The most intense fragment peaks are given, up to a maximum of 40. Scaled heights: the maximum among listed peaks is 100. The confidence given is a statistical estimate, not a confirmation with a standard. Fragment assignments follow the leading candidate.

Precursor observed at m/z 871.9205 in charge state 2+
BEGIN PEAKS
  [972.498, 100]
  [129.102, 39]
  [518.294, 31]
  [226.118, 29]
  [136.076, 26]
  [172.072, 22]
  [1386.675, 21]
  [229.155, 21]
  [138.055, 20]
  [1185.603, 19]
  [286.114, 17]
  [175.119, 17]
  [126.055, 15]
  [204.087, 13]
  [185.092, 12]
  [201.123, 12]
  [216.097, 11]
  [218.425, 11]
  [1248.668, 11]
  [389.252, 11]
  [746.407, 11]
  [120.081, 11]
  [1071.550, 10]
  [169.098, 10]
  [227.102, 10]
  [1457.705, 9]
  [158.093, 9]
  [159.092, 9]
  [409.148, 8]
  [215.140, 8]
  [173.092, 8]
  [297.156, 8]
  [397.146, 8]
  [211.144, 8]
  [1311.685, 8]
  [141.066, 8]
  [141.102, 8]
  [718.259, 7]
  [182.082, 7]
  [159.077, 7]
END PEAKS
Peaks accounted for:
  175.119 y1
  389.252 y3
  518.294 y4
  746.407 y6
  972.498 y8
  1071.550 y9
  1185.603 y11
  1386.675 y14
  1457.705 y15
  172.072 b2
  286.114 b3
  158.093 y1-NH3
  397.146 b5-NH3
  215.140 internal LT
  227.102 internal PE
Candidate peptides:
1. NGNAGGSGGVPELDELTR, firm
Modifications: none
Molecular formula: C70H115N23O29
Monoisotopic mass: 1741.8231 Da
Mass error: +1.9 ppm
Bonds covered: 10 of 17
Measured neutral mass: 1741.826 Da
Order not shown by the fragments: N1-G2, G5-S7, P11-E12, L13-D14, L16-T17

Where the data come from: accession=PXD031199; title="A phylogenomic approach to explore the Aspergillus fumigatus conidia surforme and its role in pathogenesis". The sample: material: conidial surface peptides (trypsin shaving); medium: potato dextrose agar. The enzyme used for digestion was trypsin. Tandem mass spectra were obtained on Q Exactive HF.